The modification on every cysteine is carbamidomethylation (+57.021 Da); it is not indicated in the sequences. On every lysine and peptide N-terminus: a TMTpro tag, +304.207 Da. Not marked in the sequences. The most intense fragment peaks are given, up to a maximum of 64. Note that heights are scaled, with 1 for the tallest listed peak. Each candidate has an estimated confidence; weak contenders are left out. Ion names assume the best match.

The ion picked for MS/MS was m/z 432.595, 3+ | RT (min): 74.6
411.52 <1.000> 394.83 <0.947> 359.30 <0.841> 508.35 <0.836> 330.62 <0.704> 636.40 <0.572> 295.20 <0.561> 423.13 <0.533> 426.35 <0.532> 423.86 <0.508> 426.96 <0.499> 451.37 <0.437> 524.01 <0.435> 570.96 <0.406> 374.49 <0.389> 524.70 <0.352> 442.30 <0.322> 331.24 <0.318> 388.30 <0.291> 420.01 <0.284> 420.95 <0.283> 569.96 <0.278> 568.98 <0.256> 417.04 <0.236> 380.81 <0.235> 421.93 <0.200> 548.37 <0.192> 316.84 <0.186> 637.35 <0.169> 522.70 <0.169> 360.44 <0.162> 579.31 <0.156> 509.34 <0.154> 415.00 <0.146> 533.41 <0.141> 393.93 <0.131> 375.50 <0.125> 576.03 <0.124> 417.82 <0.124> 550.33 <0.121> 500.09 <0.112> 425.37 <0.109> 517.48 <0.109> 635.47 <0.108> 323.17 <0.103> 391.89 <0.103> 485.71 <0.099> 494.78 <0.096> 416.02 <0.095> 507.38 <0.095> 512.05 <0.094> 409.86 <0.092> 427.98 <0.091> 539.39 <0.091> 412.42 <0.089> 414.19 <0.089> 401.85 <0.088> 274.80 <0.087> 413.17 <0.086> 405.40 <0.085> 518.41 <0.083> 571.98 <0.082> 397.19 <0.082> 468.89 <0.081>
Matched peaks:
m/z 426.96: precursor-H2O+++
m/z 451.37: y1
m/z 548.37: y2 or b3
m/z 635.47: b4
Call: EGGSIPK (uncertain)
Neutral mass: 1294.763 Da

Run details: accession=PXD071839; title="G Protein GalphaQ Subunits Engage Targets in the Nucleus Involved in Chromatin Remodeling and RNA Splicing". Material from Homo sapiens was analysed. The protease here was trypsin. Spectra were acquired by CID fragmentation; the instrument was Orbitrap Fusion. Fragments were measured at unit resolution, so match them within 0.5 m/z.